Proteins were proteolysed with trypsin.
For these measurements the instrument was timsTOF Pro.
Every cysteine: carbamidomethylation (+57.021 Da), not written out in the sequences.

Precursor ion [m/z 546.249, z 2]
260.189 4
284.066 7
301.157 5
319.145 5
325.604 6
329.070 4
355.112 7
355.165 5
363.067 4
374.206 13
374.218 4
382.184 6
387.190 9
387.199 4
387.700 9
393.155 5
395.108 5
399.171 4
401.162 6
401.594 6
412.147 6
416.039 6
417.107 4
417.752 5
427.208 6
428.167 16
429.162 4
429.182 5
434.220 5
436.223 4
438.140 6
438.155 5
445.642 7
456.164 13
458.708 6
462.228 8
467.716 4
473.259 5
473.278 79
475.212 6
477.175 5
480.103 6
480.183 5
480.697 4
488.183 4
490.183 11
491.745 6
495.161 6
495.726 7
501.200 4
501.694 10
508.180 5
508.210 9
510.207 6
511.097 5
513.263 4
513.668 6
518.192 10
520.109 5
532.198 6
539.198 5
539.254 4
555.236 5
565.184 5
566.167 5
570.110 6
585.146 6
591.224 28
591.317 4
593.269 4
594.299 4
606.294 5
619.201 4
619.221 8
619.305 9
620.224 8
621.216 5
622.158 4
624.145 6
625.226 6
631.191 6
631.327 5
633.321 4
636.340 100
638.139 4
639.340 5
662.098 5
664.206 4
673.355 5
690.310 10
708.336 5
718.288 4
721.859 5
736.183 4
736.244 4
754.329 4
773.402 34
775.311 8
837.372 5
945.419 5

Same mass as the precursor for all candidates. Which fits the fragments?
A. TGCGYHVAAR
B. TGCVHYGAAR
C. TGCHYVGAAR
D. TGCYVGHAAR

Answer: C, TGCHYVGAAR. Matching b and y ions: 5 for A, 7 for B, 10 for C and 4 for D.

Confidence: 0.99
Ions assigned: y6 636.340 | y5 473.278 | y7 773.402 | a5 591.224 | a4 428.167 | b4 456.164 | y6-NH3 619.305 | b7 775.311 | b5 619.221 | int. GCH 355.112 | y9²⁺ 495.726 | y8-NH3²⁺ 458.708 | b4-H2O 438.155 | y4 374.218 | y7²⁺ 387.199 | b6 718.288